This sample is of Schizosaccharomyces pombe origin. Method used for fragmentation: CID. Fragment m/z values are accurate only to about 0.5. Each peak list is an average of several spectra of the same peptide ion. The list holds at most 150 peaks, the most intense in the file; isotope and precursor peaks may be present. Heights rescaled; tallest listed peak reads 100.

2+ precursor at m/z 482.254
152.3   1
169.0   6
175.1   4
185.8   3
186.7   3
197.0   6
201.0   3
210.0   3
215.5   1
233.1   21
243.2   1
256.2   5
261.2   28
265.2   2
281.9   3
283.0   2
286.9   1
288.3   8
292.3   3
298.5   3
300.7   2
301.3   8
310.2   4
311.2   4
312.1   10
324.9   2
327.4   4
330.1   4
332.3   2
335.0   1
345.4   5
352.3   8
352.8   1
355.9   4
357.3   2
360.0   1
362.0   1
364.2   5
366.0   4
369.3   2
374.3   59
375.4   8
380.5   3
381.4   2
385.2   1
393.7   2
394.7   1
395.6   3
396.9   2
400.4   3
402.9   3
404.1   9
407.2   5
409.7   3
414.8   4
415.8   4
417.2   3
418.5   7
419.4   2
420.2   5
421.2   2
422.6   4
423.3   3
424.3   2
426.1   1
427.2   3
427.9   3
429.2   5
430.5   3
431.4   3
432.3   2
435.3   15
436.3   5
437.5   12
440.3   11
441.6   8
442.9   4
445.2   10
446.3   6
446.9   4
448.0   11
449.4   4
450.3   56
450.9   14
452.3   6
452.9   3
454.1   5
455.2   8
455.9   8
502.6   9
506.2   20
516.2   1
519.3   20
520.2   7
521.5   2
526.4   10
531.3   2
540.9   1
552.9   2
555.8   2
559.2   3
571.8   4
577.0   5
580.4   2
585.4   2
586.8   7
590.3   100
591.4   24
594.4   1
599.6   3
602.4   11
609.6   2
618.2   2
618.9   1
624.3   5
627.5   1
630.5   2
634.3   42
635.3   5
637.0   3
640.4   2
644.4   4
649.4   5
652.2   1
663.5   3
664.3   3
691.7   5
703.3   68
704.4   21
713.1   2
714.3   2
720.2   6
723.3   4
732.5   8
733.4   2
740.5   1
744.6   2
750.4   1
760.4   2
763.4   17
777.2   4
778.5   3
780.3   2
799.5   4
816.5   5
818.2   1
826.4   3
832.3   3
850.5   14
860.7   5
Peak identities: 301.3 y3 | 448.0 y4 | 519.3 y5 | 590.3 y6 | 703.3 y7 | 352.3 y7++ | 816.5 y8 | 261.2 b2 | 374.3 b3 | 445.2 b4 | 233.1 a2 | 375.4 b3 isotope | 520.2 y5 isotope | 591.4 y6 isotope | 704.4 y7 isotope
Assignment: M(ox)LIAAM(ox)GPK
Estimated probability: 99%
Modifications: oxidation on M1 and oxidation on M6
Calculated monoisotopic mass: 962.4929 Da
Bond coverage: 6 of 8
Protein match: NAD/NADP-dependent indole-3-acetaldehyde reductase (SPAC19G12.09, O13848)
Species: Schizosaccharomyces pombe